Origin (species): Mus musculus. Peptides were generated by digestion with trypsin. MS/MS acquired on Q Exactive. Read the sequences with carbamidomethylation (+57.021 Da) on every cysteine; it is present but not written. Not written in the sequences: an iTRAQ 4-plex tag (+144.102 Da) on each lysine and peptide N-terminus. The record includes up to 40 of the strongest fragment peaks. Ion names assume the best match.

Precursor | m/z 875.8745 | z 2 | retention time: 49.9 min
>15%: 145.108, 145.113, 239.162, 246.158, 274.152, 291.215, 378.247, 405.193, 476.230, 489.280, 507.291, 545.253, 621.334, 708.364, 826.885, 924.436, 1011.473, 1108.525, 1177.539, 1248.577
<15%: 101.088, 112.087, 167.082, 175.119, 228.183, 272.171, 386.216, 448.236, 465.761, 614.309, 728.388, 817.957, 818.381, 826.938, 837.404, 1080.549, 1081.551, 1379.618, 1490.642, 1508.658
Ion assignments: 291.215 = y1 +K, 378.247 = y2 +S, 507.291 = y3 +E, 621.334 = y4 +N, 708.364 = y5 +S, 837.404 = y6 +E, 924.436 = y7 +S, 1011.473 = y8 +S, 1108.525 = y9 +P, 274.152 = b1 +E, 405.193 = b2 +M, 476.230 = b3 +A, 489.280 = y3-18, 1177.539 = y10-98, 1248.577 = y11-98, 1379.618 = y12-98, 545.253 = b4-98, 246.158 = a1, 448.236 = a3, 826.885 = prec-98^2, 145.108 = intact tag
First choice: EMAS[Phospho]PSSESNESK 99%
Modified residues: phosphorylation on S4; Explained intensity: 81%; From protein: SEC23-interacting protein (Sec23ip, Q6NZC7); Location: 732-744; Residues the ladder does not order: none